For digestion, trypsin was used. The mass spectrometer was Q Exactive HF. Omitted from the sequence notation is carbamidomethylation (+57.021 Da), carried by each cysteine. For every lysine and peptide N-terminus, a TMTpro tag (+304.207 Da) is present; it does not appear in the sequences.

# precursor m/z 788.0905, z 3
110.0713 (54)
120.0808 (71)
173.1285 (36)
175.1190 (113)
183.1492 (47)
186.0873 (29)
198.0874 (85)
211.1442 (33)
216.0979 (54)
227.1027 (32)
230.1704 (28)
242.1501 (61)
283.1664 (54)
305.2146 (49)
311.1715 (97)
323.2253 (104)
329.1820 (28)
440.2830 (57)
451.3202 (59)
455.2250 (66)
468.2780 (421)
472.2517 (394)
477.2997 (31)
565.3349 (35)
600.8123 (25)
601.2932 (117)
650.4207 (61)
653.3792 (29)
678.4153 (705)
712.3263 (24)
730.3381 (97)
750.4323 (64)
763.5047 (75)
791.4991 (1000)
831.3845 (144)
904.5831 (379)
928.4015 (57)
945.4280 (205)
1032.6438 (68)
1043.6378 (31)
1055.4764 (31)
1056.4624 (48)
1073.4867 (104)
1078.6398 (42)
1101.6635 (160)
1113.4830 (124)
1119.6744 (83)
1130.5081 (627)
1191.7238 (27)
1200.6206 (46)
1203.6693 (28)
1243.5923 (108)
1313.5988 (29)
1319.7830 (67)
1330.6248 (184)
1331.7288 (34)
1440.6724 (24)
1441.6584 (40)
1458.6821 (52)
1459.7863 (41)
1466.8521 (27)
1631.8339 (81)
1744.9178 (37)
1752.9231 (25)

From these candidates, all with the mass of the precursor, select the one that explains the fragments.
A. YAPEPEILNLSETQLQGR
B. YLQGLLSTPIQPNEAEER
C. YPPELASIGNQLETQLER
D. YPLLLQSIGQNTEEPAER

Selected: D, YPLLLQSIGQNTEEPAER. b and y ions that find a matching peak: 3 for A, 2 for B, 3 for C and 18 for D.

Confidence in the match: high, 99%
Annotation: 175.1190 -> y_1, 472.2517 -> y_4, 601.2932 -> y_5, 730.3381 -> y_6, 831.3845 -> y_7, 945.4280 -> y_8, 1073.4867 -> y_9, 1130.5081 -> y_10, 1243.5923 -> y_11, 1330.6248 -> y_12, 1458.6821 -> y_13, 468.2780 -> b_1, 565.3349 -> b_2, 678.4153 -> b_3, 791.4991 -> b_4, 904.5831 -> b_5, 1032.6438 -> b_6, 1119.6744 -> b_7, 455.2250 -> y_4-NH3, 712.3263 -> y_6-H2O, 928.4015 -> y_8-NH3, 1055.4764 -> y_9-H2O, 1056.4624 -> y_9-NH3, 1113.4830 -> y_10-NH3, 1313.5988 -> y_12-NH3, 1440.6724 -> y_13-H2O, 1441.6584 -> y_13-NH3, 1101.6635 -> b_7-H2O, 440.2830 -> a_1, 650.4207 -> a_3, 763.5047 -> a_4, 183.1492 -> internal PL-CO, 186.0873 -> internal GQ, 198.0874 -> internal QS-H2O, 211.1442 -> internal PL, 216.0979 -> internal QS, 227.1027 -> internal EP, 242.1501 -> internal LQ, 311.1715 -> internal LQS-H2O, 329.1820 -> internal LQS, 305.2146 -> tag ion